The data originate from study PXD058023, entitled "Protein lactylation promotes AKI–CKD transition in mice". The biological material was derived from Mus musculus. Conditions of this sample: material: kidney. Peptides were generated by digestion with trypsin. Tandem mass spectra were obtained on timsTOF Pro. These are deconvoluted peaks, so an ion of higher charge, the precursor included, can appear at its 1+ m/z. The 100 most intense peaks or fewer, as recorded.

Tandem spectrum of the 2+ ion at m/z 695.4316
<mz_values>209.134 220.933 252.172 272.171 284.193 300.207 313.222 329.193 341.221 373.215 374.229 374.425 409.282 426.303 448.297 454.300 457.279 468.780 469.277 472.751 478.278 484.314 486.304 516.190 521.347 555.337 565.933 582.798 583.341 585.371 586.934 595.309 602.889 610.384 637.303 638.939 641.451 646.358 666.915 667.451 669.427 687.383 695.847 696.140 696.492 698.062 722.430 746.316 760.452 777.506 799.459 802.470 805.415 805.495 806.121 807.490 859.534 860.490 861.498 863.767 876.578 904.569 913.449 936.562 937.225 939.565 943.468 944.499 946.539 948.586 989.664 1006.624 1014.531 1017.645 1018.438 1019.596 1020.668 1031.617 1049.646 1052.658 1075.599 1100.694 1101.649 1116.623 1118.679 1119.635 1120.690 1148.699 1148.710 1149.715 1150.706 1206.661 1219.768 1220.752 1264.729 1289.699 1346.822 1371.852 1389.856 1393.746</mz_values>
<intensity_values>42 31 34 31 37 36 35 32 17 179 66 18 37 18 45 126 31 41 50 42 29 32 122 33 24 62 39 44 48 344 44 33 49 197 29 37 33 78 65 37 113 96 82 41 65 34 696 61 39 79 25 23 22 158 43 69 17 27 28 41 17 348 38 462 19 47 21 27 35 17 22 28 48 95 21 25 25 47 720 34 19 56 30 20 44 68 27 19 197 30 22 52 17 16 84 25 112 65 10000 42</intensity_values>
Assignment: GLAVLK[hydroxyisobutyryl]HVLTPR (90%)
PTMs: hydroxyisobutyrylation on K6 | Calculated monoisotopic mass: 1388.8504 Da | Bond coverage: 10 of 11 | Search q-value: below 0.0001 | From protein: 1-acyl-sn-glycerol-3-phosphate acyltransferase epsilon (Agpat5, Q9D1E8) | Species: Mus musculus | Measured neutral mass: 1388.849 Da
Matched peaks: 272.171: y2 +PR; 373.215: y3 +T; 486.304: y4 +L; 585.371: y5 +V; 722.430: y6 +H; 936.562: y7 +K[hydroxyisobutyryl]; 468.780: y7++; 1049.646: y8 +L; 1148.710: y9 +V; 1219.768: y10 +A; 610.384: y10++; 666.915: y11++ +L; 341.221: b4; 454.300: b5 +L; 805.495: b7 +K[hydroxyisobutyryl]H; 904.569: b8 +V; 1017.645: b9 +L; 1118.679: b10 +T; 469.277: y4-NH3; 1031.617: y8-H2O; 1100.694: b10-H2O; 1101.649: b10-NH3; 313.222: a4; 1389.856: p; 1149.715: y9 13C